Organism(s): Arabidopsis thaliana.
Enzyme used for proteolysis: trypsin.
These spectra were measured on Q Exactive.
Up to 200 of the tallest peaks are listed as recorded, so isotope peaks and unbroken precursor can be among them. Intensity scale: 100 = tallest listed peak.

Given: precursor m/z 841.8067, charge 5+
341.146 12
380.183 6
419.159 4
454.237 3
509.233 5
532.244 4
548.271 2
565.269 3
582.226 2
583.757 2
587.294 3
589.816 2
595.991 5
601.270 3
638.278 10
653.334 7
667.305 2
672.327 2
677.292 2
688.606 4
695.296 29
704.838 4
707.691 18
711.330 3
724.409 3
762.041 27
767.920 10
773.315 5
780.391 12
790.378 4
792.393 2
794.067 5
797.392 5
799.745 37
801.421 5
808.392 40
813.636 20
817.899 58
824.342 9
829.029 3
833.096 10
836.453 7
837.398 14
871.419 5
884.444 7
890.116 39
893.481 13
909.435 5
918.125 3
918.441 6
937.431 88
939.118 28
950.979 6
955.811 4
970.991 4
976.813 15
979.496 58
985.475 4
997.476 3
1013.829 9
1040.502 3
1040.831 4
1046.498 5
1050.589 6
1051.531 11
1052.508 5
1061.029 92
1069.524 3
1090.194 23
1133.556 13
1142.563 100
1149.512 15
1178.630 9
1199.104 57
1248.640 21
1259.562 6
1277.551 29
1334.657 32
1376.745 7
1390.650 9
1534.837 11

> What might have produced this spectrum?
IHEEEGIEPDQLM[+15.9949]GDVLYYGDNHSAVVQLHGRPDVEK
Probability: 0.99

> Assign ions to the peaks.
y20(2+) = 1142.563, y19(2+) = 1061.029, b8 = 937.431, y18(2+) = 979.496, y21(2+) = 1199.104, b7 = 808.392, y24(3+) = 890.116, y21(3+) = 799.745, y24(2+) = 1334.657, b11 = 1277.551, b6 = 695.296, y25(3+) = 939.118, y20(3+) = 762.041, b29(3+) = 1090.194, y22(2+) = 1248.640, y19(3+) = 707.691, y26(3+) = 976.813, b10 = 1149.512, y20-H2O(2+) = 1133.556, y16(2+) = 893.481, int PDQ = 341.146, a7 = 780.391, y14 = 1534.837, y14(2+) = 767.920, b5 = 638.278, y10 = 1178.630, b12 = 1390.650, y15(2+) = 836.453, y18(3+) = 653.334, y12 = 1376.745, y9 = 1050.589, y17(2+) = 950.979, b11-H2O = 1259.562, y16(3+) = 595.991, b4 = 509.233, y19-NH3(2+) = 1052.508, a8 = 909.435, int M[+15.9949]GDV = 419.159, b7-H2O = 790.378, y18-NH3(2+) = 970.991, int PDQLM[+15.9949] = 601.270, y5 = 587.294, y13(2+) = 724.409, b6-H2O = 677.292, y10(2+) = 589.816, a6 = 667.305

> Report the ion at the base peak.
m/z 1142.563 is due to y20(2+), that is, the last 20 residues (YYGDNHSAVVQLHGRPDVEK), charge 2+.

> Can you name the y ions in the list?
y5, y9, y10, y12, y13, y14, y15, y16, y17, y18, y19, y20, y21, y22, y24, y25 and y26.

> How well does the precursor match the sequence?
Error +3.9 ppm vs. calculated m/z 841.8034.